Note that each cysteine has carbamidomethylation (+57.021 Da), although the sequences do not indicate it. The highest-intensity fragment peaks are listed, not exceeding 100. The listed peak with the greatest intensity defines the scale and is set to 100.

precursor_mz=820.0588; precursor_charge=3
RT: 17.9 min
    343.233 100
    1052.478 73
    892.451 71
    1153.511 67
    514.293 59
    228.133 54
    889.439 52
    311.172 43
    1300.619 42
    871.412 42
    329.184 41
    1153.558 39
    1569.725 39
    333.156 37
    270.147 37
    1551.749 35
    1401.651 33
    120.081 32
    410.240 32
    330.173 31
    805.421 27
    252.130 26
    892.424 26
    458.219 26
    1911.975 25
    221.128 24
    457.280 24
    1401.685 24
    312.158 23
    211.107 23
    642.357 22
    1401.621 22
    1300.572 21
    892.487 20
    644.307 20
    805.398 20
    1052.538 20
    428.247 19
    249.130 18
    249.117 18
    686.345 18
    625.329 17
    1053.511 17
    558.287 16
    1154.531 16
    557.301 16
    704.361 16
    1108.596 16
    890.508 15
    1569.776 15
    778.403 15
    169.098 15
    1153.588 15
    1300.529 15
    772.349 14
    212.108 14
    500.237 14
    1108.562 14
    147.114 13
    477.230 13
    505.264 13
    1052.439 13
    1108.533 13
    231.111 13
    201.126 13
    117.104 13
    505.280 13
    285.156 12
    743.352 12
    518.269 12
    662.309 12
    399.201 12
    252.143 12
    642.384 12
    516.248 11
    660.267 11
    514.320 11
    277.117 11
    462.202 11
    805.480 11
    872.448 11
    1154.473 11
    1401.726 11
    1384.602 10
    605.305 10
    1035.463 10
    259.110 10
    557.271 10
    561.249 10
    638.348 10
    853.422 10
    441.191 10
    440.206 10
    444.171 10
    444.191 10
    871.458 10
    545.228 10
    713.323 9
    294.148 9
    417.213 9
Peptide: VQTVEFGQPATFTCSYQGNPVK 99%
Formula: C109H164N28O35S | From protein: Down syndrome cell adhesion molecule (C7M84_000327, A0A3R7SY89) | Location: 166-187 | Taxon: Penaeus vannamei | Observed mass: 2457.155 Da
Ion assignments:
  343.233 y3+
  1052.478 y9+
  892.451 y8+
  1153.511 y10+
  514.293 y5+
  228.133 b2+
  889.439 b8+
  311.172 b3-H2O+
  1300.619 y11+
  329.184 b3+
  1569.725 y14+
  333.156 FGQ internal
  1551.749 y14-H2O+
  1401.651 y12+
  120.081 imm. F
  410.240 b4-H2O+
  805.421 y7+
  457.280 y4+
  312.158 b3-NH3+
  211.107 b2-NH3+
  642.357 y6+
  428.247 b4+
  686.345 b6-H2O+
  625.329 y6-NH3+
  557.301 b5+
  704.361 b6+
  169.098 PA internal
  147.114 y1+
  277.117 EF internal
  1384.602 y12-NH3+
  1035.463 y9-NH3+
  259.110 EF-H2O internal
  417.213 PATF internal

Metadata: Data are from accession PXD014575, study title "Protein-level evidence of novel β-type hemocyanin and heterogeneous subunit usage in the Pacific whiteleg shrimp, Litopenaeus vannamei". The sample under study is from Penaeus vannamei. The study asks whether hemocyanin isoforms predicted from the genome of the Pacific whiteleg shrimp, including a β-type subunit, are present as proteins, and how they are arranged in hexamer and dodecamer oligomers. Hemocyanin oligomer fractions from shrimp hemolymph were separated by size-exclusion HPLC, and each fraction was analysed by LC-MS/MS to identify its subunit isoforms. Experimental condition: material: hemolymph. Enzyme: trypsin. MS instrument: TripleTOF 5600.